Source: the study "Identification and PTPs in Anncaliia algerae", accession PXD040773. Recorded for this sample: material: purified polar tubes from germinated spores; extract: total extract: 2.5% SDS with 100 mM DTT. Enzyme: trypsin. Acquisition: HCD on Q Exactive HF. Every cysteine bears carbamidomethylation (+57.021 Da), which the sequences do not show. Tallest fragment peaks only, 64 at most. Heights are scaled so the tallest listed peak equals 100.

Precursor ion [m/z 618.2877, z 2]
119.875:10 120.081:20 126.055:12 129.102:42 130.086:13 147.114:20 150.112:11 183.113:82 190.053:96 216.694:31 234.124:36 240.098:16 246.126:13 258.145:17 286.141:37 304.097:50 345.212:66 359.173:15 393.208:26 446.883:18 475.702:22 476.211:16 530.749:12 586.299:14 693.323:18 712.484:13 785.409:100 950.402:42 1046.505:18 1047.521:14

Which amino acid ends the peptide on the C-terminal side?
K (lysine).

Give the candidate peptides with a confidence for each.
(+42.01)-M(+15.99)NFPCQRPK (95%)

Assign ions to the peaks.
| m/z | ion |
|---|---|
| 120.081 | imm. F |
| 129.102 | y(1)-H2O |
| 130.086 | y(1)-NH3 |
| 147.114 | y(1) |
| 190.053 | b(1) |
| 240.098 | b(2)-CH4SO |
| 304.097 | b(2) |
| 359.173 | int. NFP |
| 393.208 | y(6)^2 |
| 785.409 | y(6) |
| 1046.505 | y(8) |